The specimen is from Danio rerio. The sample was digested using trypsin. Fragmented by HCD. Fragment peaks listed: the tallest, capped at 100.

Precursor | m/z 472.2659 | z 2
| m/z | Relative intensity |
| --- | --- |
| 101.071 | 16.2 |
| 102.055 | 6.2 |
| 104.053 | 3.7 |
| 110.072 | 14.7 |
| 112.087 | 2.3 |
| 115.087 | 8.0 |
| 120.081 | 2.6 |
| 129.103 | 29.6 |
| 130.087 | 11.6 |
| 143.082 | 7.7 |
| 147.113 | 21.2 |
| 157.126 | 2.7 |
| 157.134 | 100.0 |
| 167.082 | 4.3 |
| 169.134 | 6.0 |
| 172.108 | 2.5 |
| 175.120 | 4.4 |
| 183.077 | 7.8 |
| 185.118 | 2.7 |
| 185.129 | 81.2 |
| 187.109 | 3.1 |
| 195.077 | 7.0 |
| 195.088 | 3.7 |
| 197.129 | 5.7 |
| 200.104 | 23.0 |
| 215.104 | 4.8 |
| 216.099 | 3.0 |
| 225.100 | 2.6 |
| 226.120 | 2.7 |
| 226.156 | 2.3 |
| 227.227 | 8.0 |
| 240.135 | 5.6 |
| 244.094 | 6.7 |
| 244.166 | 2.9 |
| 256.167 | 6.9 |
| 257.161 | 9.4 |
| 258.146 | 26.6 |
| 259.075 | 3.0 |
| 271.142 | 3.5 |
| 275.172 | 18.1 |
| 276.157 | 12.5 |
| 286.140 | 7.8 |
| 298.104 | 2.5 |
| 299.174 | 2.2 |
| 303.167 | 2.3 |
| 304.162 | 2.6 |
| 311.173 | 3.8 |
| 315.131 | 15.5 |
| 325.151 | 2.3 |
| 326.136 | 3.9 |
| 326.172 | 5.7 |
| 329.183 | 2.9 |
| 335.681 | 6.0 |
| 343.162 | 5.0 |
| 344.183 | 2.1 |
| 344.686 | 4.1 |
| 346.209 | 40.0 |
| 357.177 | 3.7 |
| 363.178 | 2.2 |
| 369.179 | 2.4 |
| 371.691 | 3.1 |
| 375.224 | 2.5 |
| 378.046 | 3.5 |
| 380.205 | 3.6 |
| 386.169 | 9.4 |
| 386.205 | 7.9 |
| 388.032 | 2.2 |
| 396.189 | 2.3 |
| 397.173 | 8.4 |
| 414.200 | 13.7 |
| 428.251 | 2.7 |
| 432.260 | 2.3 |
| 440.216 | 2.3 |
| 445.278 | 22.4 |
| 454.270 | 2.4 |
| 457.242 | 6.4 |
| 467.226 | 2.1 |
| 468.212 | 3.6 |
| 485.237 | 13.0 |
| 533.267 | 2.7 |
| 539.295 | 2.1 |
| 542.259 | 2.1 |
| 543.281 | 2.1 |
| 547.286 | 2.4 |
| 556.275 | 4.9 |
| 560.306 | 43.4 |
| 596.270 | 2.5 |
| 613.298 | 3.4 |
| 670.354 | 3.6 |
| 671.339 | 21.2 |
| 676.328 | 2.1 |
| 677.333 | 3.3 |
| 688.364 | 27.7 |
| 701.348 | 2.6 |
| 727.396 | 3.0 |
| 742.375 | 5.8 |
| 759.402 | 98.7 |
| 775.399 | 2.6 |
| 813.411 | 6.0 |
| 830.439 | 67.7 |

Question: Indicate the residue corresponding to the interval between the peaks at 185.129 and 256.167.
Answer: Gap 71.038: alanine (A), residue mass 71.037.

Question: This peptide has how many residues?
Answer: The peptide is 9 residues long.

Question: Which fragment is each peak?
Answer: y1 (147.113); y2 (275.172); y3 (346.209); y4 (445.278); y5 (560.306); y6 (688.364); y6²⁺ (344.686); y7 (759.402); y7²⁺ (380.205); y8 (830.439); b2 (185.129); b3 (256.167); y1-H2O (129.103); y1-NH3 (130.087); y2-H2O (257.161); y2-NH3 (258.146); y3-NH3 (329.183); y4-NH3 (428.251); y5-NH3 (543.281); y6-H2O (670.354); y6-NH3 (671.339); y6-H2O²⁺ (335.681); y7-NH3 (742.375); y7-NH3²⁺ (371.691); y8-NH3 (813.411); a2 (157.134); internal AA-CO (115.087); internal AA (143.082); internal AQ-CO (172.108); internal DV-CO (187.109); internal AQ (200.104); internal DV (215.104); internal QD-CO (216.099); internal QD (244.094); internal AAQ (271.142); internal DVA (286.140); internal VAQ (299.174); internal AQD (315.131); internal QDV (343.162); internal AAQD (386.169); internal AQDV (414.200); immonium Q (101.071)

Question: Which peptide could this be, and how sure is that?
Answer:
1. LAAQDVAQK: near certain, 99%

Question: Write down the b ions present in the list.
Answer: b2 and b3.

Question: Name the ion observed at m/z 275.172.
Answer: Peak m/z 275.172 -> y2: the last 2 residues (QK), charge 1+.